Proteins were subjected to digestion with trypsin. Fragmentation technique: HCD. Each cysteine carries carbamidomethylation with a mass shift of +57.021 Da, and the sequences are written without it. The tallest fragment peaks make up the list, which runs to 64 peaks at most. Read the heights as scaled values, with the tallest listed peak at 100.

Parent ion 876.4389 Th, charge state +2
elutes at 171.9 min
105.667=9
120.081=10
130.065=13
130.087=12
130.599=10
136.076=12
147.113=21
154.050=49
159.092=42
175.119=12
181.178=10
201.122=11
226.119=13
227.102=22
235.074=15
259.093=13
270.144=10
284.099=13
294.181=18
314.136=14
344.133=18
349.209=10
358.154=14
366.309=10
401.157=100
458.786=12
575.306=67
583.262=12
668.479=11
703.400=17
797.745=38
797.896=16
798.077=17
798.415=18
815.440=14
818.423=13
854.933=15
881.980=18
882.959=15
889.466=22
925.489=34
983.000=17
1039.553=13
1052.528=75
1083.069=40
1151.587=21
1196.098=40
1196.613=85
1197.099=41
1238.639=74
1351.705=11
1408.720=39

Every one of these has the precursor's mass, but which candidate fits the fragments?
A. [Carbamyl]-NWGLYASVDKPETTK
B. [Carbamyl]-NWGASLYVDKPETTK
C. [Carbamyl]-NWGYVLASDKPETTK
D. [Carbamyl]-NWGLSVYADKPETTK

Pick D, [Carbamyl]-NWGLSVYADKPETTK.

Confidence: 0.99
Identified fragments: 130.087 y1-17; 136.076 imm Y; 147.113 y1; 159.092 imm W; 201.122 LS internal; 227.102 PE internal; 344.133 b2; 349.209 y3; 401.157 b3; 575.306 y5; 583.262 b5-18; 703.400 y6; 797.896 y14^2; 818.423 y7; 889.466 y8; 1052.528 y9; 1151.587 y10; 1238.639 y11; 1351.705 y12; 1408.720 y13